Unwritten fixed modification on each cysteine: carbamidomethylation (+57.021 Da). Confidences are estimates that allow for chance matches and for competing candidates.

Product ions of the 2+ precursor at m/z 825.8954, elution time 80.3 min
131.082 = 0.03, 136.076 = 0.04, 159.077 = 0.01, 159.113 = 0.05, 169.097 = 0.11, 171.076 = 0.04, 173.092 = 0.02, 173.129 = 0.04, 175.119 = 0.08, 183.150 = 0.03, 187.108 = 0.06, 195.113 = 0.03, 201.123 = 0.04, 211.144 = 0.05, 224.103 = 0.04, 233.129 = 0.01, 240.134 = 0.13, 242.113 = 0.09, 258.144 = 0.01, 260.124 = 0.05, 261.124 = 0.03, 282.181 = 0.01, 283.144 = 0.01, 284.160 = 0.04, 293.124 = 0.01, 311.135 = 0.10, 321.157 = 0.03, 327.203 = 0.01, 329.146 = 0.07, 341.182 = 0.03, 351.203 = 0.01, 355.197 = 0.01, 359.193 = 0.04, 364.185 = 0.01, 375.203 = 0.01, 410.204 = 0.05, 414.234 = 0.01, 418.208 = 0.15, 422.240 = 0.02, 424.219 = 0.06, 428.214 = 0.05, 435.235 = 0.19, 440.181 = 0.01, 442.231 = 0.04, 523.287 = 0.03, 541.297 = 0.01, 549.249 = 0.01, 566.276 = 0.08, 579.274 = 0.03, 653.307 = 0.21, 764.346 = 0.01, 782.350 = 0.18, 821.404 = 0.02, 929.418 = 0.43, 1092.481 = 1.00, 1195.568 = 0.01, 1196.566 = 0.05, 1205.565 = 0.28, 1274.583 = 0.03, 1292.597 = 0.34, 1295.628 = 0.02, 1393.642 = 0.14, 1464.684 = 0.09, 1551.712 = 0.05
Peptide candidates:
* VSATSIYFESMPYR (prob. 99%)
Molecular formula: C75H111N17O23S
Theoretical neutral mass: 1649.7759 Da
Precursor error: +0.2 ppm
Share of listed intensity explained: 83%
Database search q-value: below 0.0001
Neutral mass: 1649.776 Da
Residues the ladder does not order: P12-Y13
Marked peaks: 175.119 [y1]; 435.235 [y3]; 566.276 [y4]; 653.307 [y5]; 782.350 [y6]; 929.418 [y7]; 1092.481 [y8]; 1205.565 [y9]; 1292.597 [y10]; 1393.642 [y11]; 1464.684 [y12]; 1551.712 [y13]; 187.108 [b2]; 258.144 [b3]; 359.193 [b4]; 321.157 [y2-NH3]; 418.208 [y3-NH3]; 549.249 [y4-NH3]; 764.346 [y6-H2O]; 1274.583 [y10-H2O]; 169.097 [b2-H2O]; 240.134 [b3-H2O]; 341.182 [b4-H2O]; 428.214 [b5-H2O]; 541.297 [b6-H2O]; 159.113 [a2]; 131.082 [int. SA-CO]; 159.077 [int. SA]; 173.092 [int. AT]; 173.129 [int. SI-CO]; 201.123 [int. SI]; 233.129 [int. PY-CO]; 242.113 [int. SAT-H2O]; 260.124 [int. SAT]; 261.124 [int. PY]; 364.185 [int. SIY]; 440.181 [int. YFE]; 136.076 [immonium Y]

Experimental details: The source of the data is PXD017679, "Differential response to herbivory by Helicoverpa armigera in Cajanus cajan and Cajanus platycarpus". Sampled organism(s): Cajanus cajan. Leaf protein extraction, FASP digestion with trypsin, C18 stage-tip cleanup, LC-MS/MS on Q Exactive HF. Sample conditions: material: leaf. Digestion enzyme: trypsin. Mass spectrometer used: Q Exactive HF.